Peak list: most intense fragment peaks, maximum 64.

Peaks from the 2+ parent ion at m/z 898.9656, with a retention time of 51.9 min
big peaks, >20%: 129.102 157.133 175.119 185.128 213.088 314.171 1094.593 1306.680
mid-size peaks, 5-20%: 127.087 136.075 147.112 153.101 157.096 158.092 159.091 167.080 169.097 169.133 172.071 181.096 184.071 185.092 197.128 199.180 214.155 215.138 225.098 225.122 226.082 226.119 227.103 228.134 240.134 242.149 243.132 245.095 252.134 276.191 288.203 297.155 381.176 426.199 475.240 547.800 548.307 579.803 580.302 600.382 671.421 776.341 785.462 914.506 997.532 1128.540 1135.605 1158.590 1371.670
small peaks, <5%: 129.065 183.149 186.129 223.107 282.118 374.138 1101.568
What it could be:
1) AIELPDPM(+15.99)ENAGAALIR [0.99]
PTMs: oxidation on M8
Chemical formula: C77H129N21O26S
Calculated mass: 1795.9138 Da
Error: +1.6 ppm
Bonds covered: 9 of 16
Observed mass: 1795.917 Da
Fragment ions: y1+ = 175.12, y2+ = 288.20, y6+ = 600.38, y7+ = 671.42, y8+ = 785.46, y9+ = 914.51, y11+ = 1158.59, y11++ = 579.80, b2+ = 185.13, b3+ = 314.17, y1-NH3+ = 158.09, y11-CH4SO+ = 1094.59, y11-CH4SO++ = 547.80, y13-CH4SO+ = 1306.68, a2+ = 157.13, internal-AG = 129.07, internal-PD-CO = 185.09, internal-PD = 213.09, internal-IE-CO = 215.14, internal-IE-H2O = 225.12, internal-IE = 243.13, internal-PM(+15.99) = 245.10, internal-PM(+15.99)E = 374.14, y11-CH4SO++ isotope = 548.31, y11++ isotope = 580.30

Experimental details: The protease used was trypsin. The method of fragmentation was HCD.